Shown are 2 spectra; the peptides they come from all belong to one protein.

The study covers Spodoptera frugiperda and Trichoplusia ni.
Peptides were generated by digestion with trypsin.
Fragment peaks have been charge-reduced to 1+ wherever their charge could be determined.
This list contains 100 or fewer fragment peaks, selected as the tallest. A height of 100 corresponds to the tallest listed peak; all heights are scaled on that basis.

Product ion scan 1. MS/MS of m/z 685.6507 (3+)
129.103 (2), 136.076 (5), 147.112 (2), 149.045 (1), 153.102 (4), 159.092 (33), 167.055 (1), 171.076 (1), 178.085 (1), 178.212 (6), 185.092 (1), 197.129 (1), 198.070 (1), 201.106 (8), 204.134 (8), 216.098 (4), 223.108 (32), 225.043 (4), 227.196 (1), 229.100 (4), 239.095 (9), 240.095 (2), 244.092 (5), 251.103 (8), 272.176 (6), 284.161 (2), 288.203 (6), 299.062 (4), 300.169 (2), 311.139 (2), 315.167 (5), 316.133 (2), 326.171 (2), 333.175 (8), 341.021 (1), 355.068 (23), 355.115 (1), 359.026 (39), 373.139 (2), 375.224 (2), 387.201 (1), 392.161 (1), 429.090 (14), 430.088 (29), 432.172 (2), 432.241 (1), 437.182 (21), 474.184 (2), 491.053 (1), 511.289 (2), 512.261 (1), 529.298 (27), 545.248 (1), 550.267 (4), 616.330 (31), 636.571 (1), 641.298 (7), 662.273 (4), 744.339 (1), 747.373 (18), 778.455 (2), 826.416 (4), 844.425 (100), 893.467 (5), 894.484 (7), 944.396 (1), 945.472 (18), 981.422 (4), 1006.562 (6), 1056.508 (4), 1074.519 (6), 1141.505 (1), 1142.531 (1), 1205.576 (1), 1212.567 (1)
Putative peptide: SYWLSTNEETPMSPVEGK
Certainty: 99%
Other possibilities: none in contention
Identified fragments: 129.103 y1-H2O, 136.076 imm. Y, 147.112 y1, 159.092 imm. W, 185.092 SP internal, 197.129 PV internal, 201.106 PM-CO internal, 204.134 y2, 216.098 TN internal, 223.108 a2, 229.100 PM internal, 244.092 NE internal, 251.103 b2, 272.176 WL-CO internal, 284.161 SPV internal, 300.169 WL internal, 315.167 y3-H2O, 316.133 PMS internal, 326.171 PVE internal, 333.175 y3, 373.139 NEE internal, 387.201 WLS internal, 432.172 STNE internal, 432.241 y4, 437.182 b3, 474.184 TNEE internal, 511.289 y5-H2O, 529.298 y5, 550.267 b4, 616.330 y6, 641.298 PMSPVE internal, 744.339 y14-H2O++, 747.373 y7, 826.416 y8-H2O, 844.425 y8, 945.472 y9, 981.422 b8, 1056.508 y10-H2O, 1074.519 y10

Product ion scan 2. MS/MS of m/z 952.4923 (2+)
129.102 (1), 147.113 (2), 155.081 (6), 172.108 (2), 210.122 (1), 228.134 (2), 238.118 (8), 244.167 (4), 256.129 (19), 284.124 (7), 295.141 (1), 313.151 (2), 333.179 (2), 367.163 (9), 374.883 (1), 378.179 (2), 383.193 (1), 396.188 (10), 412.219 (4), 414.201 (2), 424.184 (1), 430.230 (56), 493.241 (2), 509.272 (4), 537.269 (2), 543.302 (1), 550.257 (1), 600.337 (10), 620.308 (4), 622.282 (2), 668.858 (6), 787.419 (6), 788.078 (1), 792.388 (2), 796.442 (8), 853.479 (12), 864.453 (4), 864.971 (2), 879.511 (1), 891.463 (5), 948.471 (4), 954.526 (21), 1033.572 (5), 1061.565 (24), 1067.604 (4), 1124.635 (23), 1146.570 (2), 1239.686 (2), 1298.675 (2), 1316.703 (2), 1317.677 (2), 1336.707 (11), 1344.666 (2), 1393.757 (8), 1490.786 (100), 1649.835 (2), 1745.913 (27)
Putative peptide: GTPGTPGPDGLTGPVGLPGEK
Certainty: 99%
Other possibilities: none in contention
Identified fragments: 129.102 y1-H2O, 147.113 y1, 155.081 PG internal, 228.134 a3, 238.118 b3-H2O, 256.129 b3, 284.124 PGE internal, 295.141 b4-H2O, 313.151 b4, 333.179 y3, 367.163 PGPD internal, 383.193 PDGL internal, 396.188 b5-H2O, 412.219 y4-H2O, 414.201 b5, 424.184 PGPDG internal, 430.230 y4, 493.241 b6-H2O, 537.269 PGPDGL internal, 550.257 b7-H2O, 600.337 y6, 668.858 y14++, 787.419 y17-H2O++, 853.479 y9, 864.453 y19-H2O++, 954.526 y10, 1067.604 y11, 1124.635 y12, 1336.707 y14, 1490.786 y16, 1745.913 y19

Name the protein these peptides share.
Collagen alpha-1(IV) chain (LOC113501210, A0A7E5WBL6, Trichoplusia ni).